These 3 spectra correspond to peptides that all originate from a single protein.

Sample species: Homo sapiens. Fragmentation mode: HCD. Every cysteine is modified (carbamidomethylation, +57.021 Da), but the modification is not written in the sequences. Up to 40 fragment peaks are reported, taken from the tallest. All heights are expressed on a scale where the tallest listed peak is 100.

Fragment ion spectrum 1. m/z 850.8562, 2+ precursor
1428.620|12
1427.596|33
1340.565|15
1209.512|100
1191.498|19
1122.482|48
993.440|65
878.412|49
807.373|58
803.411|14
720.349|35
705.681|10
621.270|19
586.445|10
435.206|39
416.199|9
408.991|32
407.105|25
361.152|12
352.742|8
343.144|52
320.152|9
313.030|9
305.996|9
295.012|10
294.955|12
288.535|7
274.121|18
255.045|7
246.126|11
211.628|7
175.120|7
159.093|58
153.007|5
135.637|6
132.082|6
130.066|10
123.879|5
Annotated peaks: 175.12 (y1) | 435.21 (y3) | 621.27 (y5) | 720.35 (y6) | 807.37 (y7) | 878.41 (y8) | 993.44 (y9) | 1122.48 (y10) | 1209.51 (y11) | 1340.57 (y12) | 1427.60 (y13) | 274.12 (b2) | 361.15 (b3) | 1191.50 (y11-H2O) | 343.14 (b3-H2O) | 246.13 (a2) | 159.09 (imm(W))
Likeliest peptide: WSSMSEDASVADMER
Assignment confidence: 0.99

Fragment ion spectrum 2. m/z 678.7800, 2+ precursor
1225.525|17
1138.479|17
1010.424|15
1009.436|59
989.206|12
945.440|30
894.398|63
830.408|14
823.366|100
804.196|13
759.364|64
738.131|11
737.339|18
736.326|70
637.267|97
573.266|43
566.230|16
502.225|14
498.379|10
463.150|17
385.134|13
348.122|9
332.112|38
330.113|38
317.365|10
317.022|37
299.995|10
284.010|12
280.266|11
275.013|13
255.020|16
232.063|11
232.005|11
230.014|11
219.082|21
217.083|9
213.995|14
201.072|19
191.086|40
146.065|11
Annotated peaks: 566.23 (y4) | 637.27 (y5) | 736.33 (y6) | 823.37 (y7) | 894.40 (y8) | 1009.44 (y9) | 1138.48 (y10) | 1225.53 (y11) | 219.08 (b2) | 348.12 (b3) | 463.15 (b4) | 573.27 (y5-CH4SO) | 759.36 (y7-CH4SO) | 830.41 (y8-CH4SO) | 945.44 (y9-CH4SO) | 201.07 (b2-H2O) | 330.11 (b3-H2O) | 191.09 (a2) | 217.08 (int(SE)) | 332.11 (int(SED))
Likeliest peptide: MSEDASVADM(ox)ER
Assignment confidence: 0.99

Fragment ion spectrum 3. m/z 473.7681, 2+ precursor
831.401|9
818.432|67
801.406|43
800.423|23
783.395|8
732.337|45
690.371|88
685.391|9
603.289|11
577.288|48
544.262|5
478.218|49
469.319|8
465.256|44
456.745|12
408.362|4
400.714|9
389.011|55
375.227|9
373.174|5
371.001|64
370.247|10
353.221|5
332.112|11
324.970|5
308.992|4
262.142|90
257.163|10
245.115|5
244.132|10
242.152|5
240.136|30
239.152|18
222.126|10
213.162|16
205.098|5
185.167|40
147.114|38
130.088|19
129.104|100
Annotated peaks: 147.11 (y1) | 262.14 (y2) | 478.22 (y4) | 577.29 (y5) | 690.37 (y6) | 818.43 (y7) | 257.16 (b2) | 370.25 (b3) | 469.32 (b4) | 685.39 (b6) | 800.42 (b7) | 400.71 (b7++) | 129.10 (y1-H2O) | 130.09 (y1-NH3) | 244.13 (y2-H2O) | 245.12 (y2-NH3) | 373.17 (y3-H2O) | 801.41 (y7-NH3) | 239.15 (b2-H2O) | 240.14 (b2-NH3) | 353.22 (b3-NH3) | 783.40 (b7-NH3) | 465.26 (p-NH3++) | 185.17 (int(IV-CO)) | 213.16 (int(IV)) | 242.15 (int(QI)) | 332.11 (int(SED))
Likeliest peptide: KQIVSEDK
Assignment confidence: 0.99

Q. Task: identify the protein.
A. Protein Mis18-alpha (MIS18A, Q9NYP9).

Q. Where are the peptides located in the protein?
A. WSSMSEDASVADMER (52-66), MSEDASVADMER (55-66), KQIVSEDK (183-190).

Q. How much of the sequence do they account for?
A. 23 of 233 amino acid residues (10%).